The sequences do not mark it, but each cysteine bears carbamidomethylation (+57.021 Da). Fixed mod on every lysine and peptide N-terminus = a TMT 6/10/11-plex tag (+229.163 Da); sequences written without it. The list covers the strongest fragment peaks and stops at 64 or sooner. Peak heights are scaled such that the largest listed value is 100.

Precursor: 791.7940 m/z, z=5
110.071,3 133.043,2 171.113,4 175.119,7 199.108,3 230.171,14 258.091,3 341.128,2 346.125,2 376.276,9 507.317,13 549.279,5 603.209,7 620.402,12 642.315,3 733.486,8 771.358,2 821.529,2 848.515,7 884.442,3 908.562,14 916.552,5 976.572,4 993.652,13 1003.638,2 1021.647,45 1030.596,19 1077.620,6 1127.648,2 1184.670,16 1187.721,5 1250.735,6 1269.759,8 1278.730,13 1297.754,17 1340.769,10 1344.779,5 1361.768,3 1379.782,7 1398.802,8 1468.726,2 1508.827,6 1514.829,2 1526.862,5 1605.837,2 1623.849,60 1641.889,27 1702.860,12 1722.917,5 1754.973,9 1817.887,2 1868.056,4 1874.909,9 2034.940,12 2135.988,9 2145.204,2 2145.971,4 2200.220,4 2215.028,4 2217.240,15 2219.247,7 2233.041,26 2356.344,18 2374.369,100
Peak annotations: [(175.119, "y1 +R"), (642.315, "y5"), (771.358, "y6 +E"), (884.442, "y7 +L"), (1340.769, "y9 +KV"), (1702.860, "y12 +SCD"), (1817.887, "y13 +D"), (1874.909, "y14 +G"), (2034.940, "y15 +C"), (2135.988, "y16 +T"), (2233.041, "y17 +P"), (821.529, "b3 +SKF"), (908.562, "b4 +S"), (1021.647, "b5 +L"), (1278.730, "b7 +PC"), (1379.782, "b8 +T"), (1508.827, "b9 +E"), (1623.849, "b10 +D"), (1722.917, "b11 +V"), (2215.028, "y17-H2O"), (1003.638, "b5-H2O"), (1361.768, "b8-H2O"), (1605.837, "b10-H2O"), (993.652, "a5"), (1250.735, "a7"), (346.125, "TED internal"), (603.209, "PCTED internal"), (110.071, "imm(H)"), (133.043, "imm(C(cam))"), (230.171, "intact tag")]
Proposed sequence: SKFSLPCTEDVPTCGDSCDKVLECGIHR [99%]
Bonds covered: 18 of 27 | Protein: NF-X1-type zinc finger protein NFXL1 (NFXL1, Q6ZNB6)

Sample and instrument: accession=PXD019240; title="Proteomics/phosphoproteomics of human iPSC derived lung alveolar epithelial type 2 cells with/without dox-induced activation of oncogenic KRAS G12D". Sample from Homo sapiens. Sample details: strain: iPSC line with NKX2-1 GFP and SFTPC tdTomato reporters; material: iPSC-derived alveolar epithelial type 2 cells; genotype: doxycycline-inducible KRAS G12D in AAVS1; extract: whole proteome; tmt mix: doxycycline vs vehicle. The digesting enzyme was trypsin. Data acquired on Q Exactive HF-X. Charge deconvolution was applied to those fragments whose charge was readable.